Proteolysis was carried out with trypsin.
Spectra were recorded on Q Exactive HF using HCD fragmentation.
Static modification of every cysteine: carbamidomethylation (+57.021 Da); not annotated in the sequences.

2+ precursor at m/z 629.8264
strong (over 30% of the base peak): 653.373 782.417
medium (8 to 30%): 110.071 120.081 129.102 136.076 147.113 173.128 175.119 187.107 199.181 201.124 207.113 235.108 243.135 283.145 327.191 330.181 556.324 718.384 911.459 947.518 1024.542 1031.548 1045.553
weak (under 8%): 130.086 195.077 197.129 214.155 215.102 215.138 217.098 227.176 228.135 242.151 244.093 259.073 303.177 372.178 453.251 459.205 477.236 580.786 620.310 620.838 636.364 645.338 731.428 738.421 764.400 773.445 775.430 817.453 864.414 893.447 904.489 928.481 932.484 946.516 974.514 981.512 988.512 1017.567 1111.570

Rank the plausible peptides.
FSLEEPPGVQR, firm, 99%

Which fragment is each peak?
120.081	Imm-F
173.128	internal SL-CO
175.119	y1
201.124	internal SL
207.113	a2
215.138	internal LE-CO
217.098	b2-H2O
228.135	internal VQ
235.108	b2
243.135	internal LE
303.177	y2
327.191	y6(2+)
330.181	b3-H2O
372.178	internal LEE
477.236	b4
556.324	y5
653.373	y6
764.400	y7-H2O
782.417	y7
893.447	y8-H2O
911.459	y8
1024.542	y9
1111.570	y10
Likely also present: QLLSVSASGLQR [z=2] - b2 242.151, y7 718.384, y8 817.453, y9 904.489, y10 1017.567